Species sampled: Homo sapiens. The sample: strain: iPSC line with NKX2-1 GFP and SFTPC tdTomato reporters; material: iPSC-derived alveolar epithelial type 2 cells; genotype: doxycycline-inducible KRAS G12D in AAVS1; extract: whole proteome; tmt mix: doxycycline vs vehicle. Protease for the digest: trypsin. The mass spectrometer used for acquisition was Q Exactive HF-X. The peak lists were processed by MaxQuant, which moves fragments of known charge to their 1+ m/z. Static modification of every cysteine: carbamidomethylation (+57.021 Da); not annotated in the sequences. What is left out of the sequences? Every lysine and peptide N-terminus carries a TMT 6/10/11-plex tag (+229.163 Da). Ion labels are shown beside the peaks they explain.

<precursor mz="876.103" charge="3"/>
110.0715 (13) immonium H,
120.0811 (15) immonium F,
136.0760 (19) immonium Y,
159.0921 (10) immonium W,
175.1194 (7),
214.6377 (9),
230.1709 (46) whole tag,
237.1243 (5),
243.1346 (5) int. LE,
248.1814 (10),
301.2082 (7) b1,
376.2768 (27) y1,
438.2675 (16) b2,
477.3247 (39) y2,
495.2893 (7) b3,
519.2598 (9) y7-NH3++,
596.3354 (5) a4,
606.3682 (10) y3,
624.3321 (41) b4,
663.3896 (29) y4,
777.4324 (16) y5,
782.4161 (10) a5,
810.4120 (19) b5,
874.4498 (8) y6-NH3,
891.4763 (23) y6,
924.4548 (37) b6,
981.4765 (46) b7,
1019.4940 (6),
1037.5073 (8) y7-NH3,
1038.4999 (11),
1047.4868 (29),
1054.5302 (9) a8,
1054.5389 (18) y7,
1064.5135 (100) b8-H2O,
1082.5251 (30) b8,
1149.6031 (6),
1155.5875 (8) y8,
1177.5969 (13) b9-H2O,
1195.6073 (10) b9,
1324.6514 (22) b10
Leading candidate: AHGEWNGTLEFTYNNGETK
Probability correct: 99%
PTMs: only the fixed ones
Share of listed intensity explained: 89%
Protein's organism: Homo sapiens
Order not fixed by the main ion series: none